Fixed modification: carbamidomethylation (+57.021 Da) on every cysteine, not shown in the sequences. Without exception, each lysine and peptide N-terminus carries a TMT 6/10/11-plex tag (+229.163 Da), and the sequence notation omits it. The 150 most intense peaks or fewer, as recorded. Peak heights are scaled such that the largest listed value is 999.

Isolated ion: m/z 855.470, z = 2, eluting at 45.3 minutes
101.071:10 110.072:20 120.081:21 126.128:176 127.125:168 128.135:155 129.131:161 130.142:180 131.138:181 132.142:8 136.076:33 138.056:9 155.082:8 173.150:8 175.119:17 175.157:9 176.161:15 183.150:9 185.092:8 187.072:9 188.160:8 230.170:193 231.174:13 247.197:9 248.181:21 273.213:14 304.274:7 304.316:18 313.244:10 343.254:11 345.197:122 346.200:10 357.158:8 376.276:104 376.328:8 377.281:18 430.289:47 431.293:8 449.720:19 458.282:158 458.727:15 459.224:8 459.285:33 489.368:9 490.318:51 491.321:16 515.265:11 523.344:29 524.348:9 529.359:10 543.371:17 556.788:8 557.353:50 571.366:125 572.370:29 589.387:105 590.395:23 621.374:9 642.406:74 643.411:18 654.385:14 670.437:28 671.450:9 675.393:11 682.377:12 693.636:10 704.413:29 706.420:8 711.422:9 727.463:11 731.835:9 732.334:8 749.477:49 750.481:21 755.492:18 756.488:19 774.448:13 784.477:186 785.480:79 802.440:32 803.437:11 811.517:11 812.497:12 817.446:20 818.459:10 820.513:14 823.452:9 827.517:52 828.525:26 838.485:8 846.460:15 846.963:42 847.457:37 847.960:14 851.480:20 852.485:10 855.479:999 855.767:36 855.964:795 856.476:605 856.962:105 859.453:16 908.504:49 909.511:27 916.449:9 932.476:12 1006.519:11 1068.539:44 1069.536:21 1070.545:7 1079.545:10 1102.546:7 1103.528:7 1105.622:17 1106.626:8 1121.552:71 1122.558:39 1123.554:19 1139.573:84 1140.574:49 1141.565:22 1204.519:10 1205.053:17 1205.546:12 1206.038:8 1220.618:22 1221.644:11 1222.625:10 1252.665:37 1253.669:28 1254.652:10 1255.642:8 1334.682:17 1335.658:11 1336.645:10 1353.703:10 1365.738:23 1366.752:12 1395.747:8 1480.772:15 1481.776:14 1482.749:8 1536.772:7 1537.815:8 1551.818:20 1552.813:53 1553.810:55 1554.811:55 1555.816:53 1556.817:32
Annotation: 376.276 (y1); 490.318 (y2); 589.387 (y3); 704.413 (y4); 851.480 (y5); 908.504 (y6); 1068.539 (y7); 1139.573 (y8); 1252.665 (y9); 1365.738 (y10); 345.197 (b1); 458.282 (b2); 571.366 (b3); 642.406 (b4); 802.440 (b5); 859.453 (b6); 1006.519 (b7); 1121.552 (b8); 1220.618 (b9); 1103.528 (b8-H2O); 430.289 (a2); 543.371 (a3); 846.460 (precursor-H2O^2); 846.963 (precursor-NH3^2); 120.081 (F immonium); 230.170 (intact tag); 126.128 (reporter ion); 127.125 (reporter ion); 128.135 (reporter ion); 129.131 (reporter ion); 130.142 (reporter ion); 131.138 (reporter ion); 132.142 (reporter ion+i); 231.174 (intact tag+i); 346.200 (b1+i); 377.281 (y1+i); 431.293 (a2+i); 459.285 (b2+i); 491.321 (y2+i); 572.370 (b3+i); 590.395 (y3+i); 643.411 (b4+i); 803.437 (b5+i); 852.485 (y5+i); 909.511 (y6+i); 1069.536 (y7+i); 1070.545 (y7+2i); 1122.558 (b8+i); 1123.554 (b8+2i); 1140.574 (y8+i); 1253.669 (y9+i); 1366.752 (y10+i)
Suggested sequence: DIIACGFDVNK
Confidence: 0.99
Elemental formula: C70[13C]8H126N16[15N]2O22S
Calculated mass: 1708.9224 Da
Backbone bonds with an ion: 10 of 10
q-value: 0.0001
Precursor neutral mass: 1708.925 Da

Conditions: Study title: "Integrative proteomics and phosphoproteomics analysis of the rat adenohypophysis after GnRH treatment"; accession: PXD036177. Source species: Rattus norvegicus. Recorded for this sample: material: adenohypophysis; multiplexed conditions: negative control and GnRH (gonadorelin) treated. Proteins were proteolysed with trypsin. Spectra were recorded on Q Exactive HF using HCD fragmentation.